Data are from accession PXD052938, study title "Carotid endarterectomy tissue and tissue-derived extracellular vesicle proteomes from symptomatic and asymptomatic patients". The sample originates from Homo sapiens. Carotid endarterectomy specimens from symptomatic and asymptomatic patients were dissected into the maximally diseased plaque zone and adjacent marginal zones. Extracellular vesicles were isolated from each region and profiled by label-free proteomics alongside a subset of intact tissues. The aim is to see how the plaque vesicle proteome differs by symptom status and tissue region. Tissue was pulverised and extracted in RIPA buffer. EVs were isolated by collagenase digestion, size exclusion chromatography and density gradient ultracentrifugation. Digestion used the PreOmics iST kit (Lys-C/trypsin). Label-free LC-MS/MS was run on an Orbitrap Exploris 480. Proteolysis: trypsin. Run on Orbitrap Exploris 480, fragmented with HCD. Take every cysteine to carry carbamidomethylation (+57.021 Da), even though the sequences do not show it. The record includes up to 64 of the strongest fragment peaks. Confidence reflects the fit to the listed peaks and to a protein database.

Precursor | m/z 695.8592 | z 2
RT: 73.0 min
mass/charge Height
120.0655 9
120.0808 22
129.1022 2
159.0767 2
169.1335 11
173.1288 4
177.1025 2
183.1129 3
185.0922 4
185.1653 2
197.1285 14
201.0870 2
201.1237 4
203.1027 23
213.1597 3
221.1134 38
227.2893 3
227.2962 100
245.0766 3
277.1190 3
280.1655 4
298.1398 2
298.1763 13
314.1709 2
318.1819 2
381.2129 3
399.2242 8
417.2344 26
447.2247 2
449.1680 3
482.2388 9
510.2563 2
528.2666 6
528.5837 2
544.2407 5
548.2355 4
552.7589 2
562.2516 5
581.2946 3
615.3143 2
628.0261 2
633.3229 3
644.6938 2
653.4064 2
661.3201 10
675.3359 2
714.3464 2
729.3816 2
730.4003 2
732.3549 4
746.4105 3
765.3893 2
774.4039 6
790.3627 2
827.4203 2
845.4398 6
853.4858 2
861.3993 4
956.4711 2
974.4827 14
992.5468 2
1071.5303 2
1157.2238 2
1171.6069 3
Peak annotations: 120.0655 y1, 120.0808 immonium F, 169.1335 internal PV-CO, 173.1288 internal VT-CO, 183.1129 internal VT-H2O, 185.1653 internal VI-CO, 197.1285 internal PV, 201.0870 internal AE, 201.1237 internal VT, 203.1027 y2-H2O, 213.1597 internal VI, 221.1134 y2, 245.0766 internal ED, 277.1190 internal FE, 280.1655 internal PVT-H2O, 298.1398 internal AEP, 298.1763 internal PVT, 314.1709 internal IAE, 318.1819 b3, 399.2242 y4-H2O, 417.2344 y4, 447.2247 b4, 449.1680 internal GFED, 528.2666 y5-H2O, 544.2407 b5-H2O, 562.2516 b5, 633.3229 a6, 661.3201 b6, 730.4003 y7, 746.4105 a7, 774.4039 b7, 845.4398 b8, 956.4711 b9-H2O, 974.4827 b9, 1071.5303 b10
Potential peptides: {"LGFEDVIAEPVTT": "99%"}
Modifications: none; Formula: C63H99N13O22; Mass error: +0.8 ppm; Matched intensity: 60%; Bonds covered: 10 of 12; Taxon: Homo sapiens; Cleavage: one end was not made by the enzyme; Stretches of unproven order: L1-F3